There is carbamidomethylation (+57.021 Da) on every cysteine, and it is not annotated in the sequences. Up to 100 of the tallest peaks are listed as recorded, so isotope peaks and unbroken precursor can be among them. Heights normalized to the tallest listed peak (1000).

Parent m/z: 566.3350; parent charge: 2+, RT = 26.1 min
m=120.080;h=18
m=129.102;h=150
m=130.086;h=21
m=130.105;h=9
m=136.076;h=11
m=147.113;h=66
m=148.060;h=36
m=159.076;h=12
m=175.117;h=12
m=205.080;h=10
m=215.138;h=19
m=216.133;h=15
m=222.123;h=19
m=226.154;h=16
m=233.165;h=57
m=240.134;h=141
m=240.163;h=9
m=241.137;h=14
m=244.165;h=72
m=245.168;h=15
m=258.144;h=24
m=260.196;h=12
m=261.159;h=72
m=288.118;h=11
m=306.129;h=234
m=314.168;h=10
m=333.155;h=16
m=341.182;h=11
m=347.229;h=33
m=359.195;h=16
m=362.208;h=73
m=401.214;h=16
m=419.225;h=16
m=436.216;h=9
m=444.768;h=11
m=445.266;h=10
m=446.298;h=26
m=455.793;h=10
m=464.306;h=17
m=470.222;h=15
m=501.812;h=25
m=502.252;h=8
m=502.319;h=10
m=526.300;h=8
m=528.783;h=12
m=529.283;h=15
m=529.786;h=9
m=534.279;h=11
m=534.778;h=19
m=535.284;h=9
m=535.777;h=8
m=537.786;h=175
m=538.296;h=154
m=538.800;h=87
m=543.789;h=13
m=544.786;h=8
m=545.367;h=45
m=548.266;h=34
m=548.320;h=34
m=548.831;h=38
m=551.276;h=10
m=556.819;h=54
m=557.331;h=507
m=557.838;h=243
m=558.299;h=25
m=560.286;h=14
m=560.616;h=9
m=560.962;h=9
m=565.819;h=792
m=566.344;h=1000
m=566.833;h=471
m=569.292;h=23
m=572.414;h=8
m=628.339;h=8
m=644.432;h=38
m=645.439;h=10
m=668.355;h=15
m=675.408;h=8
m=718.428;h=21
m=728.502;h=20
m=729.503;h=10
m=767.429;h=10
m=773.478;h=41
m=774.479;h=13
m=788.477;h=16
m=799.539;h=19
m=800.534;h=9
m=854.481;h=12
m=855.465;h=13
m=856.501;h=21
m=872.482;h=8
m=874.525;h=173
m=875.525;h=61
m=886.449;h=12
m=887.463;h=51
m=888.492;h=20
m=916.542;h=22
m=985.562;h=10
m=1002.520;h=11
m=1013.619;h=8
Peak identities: y1 (147.113) | y2 (260.196) | y3 (347.229) | y4 (446.298) | y5 (545.367) | y6 (644.432) | y7 (773.478) | y8 (874.525) | y9^2+ (501.812) | b2 (258.144) | b3 (359.195) | b8 (872.482) | b9 (985.562) | y1-H2O (129.102) | y1-NH3 (130.086) | y8-H2O (856.501) | b2-H2O (240.134) | b3-H2O (341.182) | b4-H2O (470.222) | b5-H2O (569.292) | b6-H2O (668.355) | b7-H2O (767.429) | parent-H2O^2+ (557.331) | y1-H2O M+1 (130.105) | b2-H2O M+1 (241.137) | parent-H2O^2+ M+1 (557.838) | y6 M+1 (645.439) | y7 M+1 (774.479) | y8 M+1 (875.525)
Plausible peptides:
#1 EKTEVVVSIK | very high
Modifications: none | Mass error: +0.7 ppm | Backbone bonds with an ion: 9 of 9 | Precursor neutral mass: 1130.655 Da | Order not shown by the fragments: none

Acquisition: Sample details: run type: standard. Frag. method: HCD. Origin: chemical peptide synthesis.